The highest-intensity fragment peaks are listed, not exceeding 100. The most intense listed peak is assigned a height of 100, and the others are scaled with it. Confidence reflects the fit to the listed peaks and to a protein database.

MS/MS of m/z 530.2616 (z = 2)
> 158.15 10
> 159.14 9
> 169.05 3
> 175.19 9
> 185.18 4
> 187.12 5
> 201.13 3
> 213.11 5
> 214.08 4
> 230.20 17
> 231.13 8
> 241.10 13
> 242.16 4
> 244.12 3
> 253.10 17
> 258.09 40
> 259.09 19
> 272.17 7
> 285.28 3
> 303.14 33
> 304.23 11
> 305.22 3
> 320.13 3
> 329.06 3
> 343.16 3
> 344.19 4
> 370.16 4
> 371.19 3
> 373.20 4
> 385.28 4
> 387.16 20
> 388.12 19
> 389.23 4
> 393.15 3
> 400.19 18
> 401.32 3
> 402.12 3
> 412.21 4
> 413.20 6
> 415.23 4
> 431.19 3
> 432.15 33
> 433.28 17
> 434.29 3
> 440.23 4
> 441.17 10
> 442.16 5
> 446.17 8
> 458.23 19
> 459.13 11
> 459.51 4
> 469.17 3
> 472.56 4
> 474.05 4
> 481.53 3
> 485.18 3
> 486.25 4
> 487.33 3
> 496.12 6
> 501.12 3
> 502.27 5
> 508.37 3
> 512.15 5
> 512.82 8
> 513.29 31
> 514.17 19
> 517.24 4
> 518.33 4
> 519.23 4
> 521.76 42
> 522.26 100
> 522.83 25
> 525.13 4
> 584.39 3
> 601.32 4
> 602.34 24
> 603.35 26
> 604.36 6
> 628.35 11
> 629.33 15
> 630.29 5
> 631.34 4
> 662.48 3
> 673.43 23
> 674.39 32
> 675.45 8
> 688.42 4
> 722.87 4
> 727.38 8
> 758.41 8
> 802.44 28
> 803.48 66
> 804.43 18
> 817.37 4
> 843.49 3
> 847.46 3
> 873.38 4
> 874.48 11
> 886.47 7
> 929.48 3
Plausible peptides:
1) WAEAAVEQR, probability 0.99
Theoretical neutral mass: 1058.5145 Da; Intensity explained: 26%; Cleavages seen: 7 of 8; Organism: Prymnesium parvum; Observed mass: 1058.509 Da; Stretches of unproven order: A5-V6
Labelled peaks:
m/z 158.15: y1-NH3
m/z 175.19: y1
m/z 230.20: a2
m/z 258.09: b2
m/z 303.14: y2
m/z 387.16: b3
m/z 415.23: y3-NH3
m/z 432.15: y3
m/z 440.23: b4-H2O
m/z 458.23: b4
m/z 584.39: y5-H2O
m/z 602.34: y5
m/z 628.35: b6
m/z 673.43: y6
m/z 802.44: y7
m/z 873.38: y8

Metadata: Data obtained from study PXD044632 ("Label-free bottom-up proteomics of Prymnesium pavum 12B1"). The sample was obtained from Prymnesium parvum. Sample conditions: strain: 12B1; material: lyophilized cell pellet; extract: tryptic peptides (urea/SDS lysate). Digest: trypsin. Spectra were recorded on Orbitrap Fusion using CID fragmentation. Expect fragment mass errors of up to 0.5 m/z.